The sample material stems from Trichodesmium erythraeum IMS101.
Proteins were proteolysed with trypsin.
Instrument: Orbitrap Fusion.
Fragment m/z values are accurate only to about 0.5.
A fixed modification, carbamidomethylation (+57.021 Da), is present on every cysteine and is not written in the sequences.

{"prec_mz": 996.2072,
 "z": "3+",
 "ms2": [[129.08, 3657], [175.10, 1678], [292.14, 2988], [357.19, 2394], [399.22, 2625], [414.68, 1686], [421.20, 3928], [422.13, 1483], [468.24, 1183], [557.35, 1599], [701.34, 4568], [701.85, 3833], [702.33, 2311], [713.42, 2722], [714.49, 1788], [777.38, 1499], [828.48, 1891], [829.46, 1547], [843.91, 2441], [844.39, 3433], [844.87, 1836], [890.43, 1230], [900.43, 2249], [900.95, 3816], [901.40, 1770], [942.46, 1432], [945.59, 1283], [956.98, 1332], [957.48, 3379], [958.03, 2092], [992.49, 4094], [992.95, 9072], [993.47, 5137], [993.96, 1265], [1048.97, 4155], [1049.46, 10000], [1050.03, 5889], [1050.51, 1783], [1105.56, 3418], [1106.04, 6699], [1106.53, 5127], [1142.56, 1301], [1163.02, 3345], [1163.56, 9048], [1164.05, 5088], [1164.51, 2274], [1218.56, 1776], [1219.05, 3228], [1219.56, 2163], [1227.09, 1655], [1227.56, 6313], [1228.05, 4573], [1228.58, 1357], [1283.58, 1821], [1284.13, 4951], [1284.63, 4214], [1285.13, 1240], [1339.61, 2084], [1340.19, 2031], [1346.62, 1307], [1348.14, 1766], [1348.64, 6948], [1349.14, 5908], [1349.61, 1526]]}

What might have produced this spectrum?
YKELQDIIAILGLDELSEDDRLVVAR (99%)

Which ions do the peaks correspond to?
175.10  y1+
292.14  b2+
357.19  y6++
414.68  y7++
421.20  b3+
422.13  b3+ isotope
557.35  y5+
701.34  y12++
713.42  y6+
777.38  b6+
828.48  y7+
844.39  y15++
890.43  b7+
900.95  y16++
957.48  y17++
958.03  b17++
992.95  y18++
1049.46  y19++
1106.04  y20++
1142.56  y10-NH3+
1163.56  y21++
1227.56  y22++
1284.13  y23++
1348.64  y24++